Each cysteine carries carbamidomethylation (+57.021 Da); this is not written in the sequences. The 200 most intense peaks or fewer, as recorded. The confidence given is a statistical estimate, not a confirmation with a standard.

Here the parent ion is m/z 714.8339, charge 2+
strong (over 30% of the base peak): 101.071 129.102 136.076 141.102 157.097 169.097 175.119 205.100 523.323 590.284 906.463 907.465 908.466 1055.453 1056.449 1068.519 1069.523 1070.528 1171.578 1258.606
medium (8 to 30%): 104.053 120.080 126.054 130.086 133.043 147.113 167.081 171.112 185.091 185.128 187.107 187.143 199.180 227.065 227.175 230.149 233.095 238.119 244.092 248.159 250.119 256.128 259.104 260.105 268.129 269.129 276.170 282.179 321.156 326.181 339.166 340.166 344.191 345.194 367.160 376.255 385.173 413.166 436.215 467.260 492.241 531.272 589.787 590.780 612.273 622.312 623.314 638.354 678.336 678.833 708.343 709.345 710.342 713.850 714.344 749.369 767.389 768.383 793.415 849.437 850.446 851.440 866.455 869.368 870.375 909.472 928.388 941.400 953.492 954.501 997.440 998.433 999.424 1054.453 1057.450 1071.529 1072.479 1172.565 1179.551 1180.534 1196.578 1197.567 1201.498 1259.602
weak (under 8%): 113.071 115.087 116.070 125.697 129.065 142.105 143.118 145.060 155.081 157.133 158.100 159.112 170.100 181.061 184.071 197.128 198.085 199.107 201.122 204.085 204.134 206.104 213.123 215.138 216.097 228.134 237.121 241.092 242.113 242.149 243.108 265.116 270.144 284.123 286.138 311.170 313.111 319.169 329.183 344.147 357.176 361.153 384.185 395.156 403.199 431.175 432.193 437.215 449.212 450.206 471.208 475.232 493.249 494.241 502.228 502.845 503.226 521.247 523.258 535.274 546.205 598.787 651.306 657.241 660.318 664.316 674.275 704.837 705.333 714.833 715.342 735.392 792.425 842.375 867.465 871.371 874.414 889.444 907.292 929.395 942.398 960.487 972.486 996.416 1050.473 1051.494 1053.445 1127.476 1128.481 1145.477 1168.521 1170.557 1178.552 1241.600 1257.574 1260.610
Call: TMQDSVEDFKTK - 99%
PTMs: none
Chemical formula: C60H97N15O23S
Monoisotopic mass: 1427.6602 Da
Precursor mass error: -4.9 ppm
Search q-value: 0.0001
Protein: Keratin, type II cytoskeletal 4 (KRT4, P19013)
Protein positions: 215-226
Precursor neutral mass: 1427.653 Da
Residues whose order the peaks leave open: none
Fragment matches: imm. Q 101.071, imm. M 104.053, imm. F 120.080, y1-18 129.102, y1-17 130.086, y1 147.113, a2 205.100, a2 isotope 206.104, y2-18 230.149, b2 233.095, y2 248.159, VED internal 344.147, b3 361.153, y3 376.255, DSVE internal 431.175, DFKT internal 492.241, DFKT internal isotope 493.249, y4 523.323, y10-18^2 589.787, y10-17^2 590.284, y10^2 598.787, y5 638.354, y11^2 664.316, precursor^2 714.833, precursor^2 isotope 715.342, y6 767.389, y7-17 849.437, y7-17 isotope 850.446, y7 866.455, y7 isotope 867.465, y8 953.492, y8 isotope 954.501, y9-17 1051.494, y9 1068.519, y10-17 1179.551, y10 1196.578
Likely also present: APSTYGGGLSVSSSR, charge 2, m/z 713.35; its peaks: b2 169.097, y1 175.119, b3 256.128, b4 357.176, y4 436.215, y6 622.312, y10 906.463, y11 1069.523

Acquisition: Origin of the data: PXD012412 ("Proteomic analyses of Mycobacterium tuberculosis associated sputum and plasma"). The study covers Mycobacterium tuberculosis and Homo sapiens. Conditions of this sample: extract: FASP tryptic digest. The sample was digested using trypsin. The instrument was Q Exactive, and the fragmentation method was HCD.